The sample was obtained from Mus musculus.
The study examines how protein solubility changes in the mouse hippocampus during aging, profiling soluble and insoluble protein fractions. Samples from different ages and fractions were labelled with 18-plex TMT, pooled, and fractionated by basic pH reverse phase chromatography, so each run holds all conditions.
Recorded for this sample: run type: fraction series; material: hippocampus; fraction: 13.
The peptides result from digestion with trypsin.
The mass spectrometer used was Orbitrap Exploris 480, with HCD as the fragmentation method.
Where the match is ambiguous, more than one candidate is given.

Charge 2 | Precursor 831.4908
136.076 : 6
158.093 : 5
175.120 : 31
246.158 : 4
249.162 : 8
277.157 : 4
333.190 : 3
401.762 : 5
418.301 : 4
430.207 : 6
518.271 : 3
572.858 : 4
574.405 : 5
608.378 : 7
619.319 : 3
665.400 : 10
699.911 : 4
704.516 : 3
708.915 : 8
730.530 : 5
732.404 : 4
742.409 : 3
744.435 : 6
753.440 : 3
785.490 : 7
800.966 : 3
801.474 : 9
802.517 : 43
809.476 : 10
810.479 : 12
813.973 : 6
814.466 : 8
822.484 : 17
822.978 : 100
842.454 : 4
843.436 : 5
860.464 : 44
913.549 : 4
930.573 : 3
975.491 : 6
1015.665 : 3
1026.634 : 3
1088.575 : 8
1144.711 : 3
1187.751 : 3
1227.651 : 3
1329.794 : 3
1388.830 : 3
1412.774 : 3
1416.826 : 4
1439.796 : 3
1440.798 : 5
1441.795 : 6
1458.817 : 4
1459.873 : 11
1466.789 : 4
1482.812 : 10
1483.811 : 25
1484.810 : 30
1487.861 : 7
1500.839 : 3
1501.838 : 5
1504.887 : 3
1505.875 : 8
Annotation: 175.120 y1, 246.158 y2, 333.190 y3, 518.271 y5, 619.319 y6, 732.404 y7, 860.464 y8, 975.491 y9, 1088.575 y10, 418.301 b1, 574.405 b2, 802.517 b4, 930.573 b5, 1144.711 b7, 572.858 b7^2+, 608.378 b8^2+, 1329.794 b9, 665.400 b9^2+, 1416.826 b10, 708.915 b10^2+, 1487.861 b11, 744.435 b11^2+, 158.093 y1-17, 430.207 y4-17, 842.454 y8-18, 843.436 y8-17, 1227.651 y11-17, 785.490 b4-17, 913.549 b5-17, 1026.634 b6-17, 699.911 b10-18^2+, 1388.830 a10, 1459.873 a11, 822.484 prec-18^2+, 822.978 prec-17^2+
Possible sequences:
1) (tmtpro)-LRLDQLTANSAR	near certain
Modifications: a TMTpro tag on the N-terminus | Formula: C64[13C]7H125N21[15N]2O22 | Calculated mass: 1660.9545 Da | Error: +7.5 ppm | Explained intensity: 66% | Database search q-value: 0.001 | Observed mass: 1660.967 Da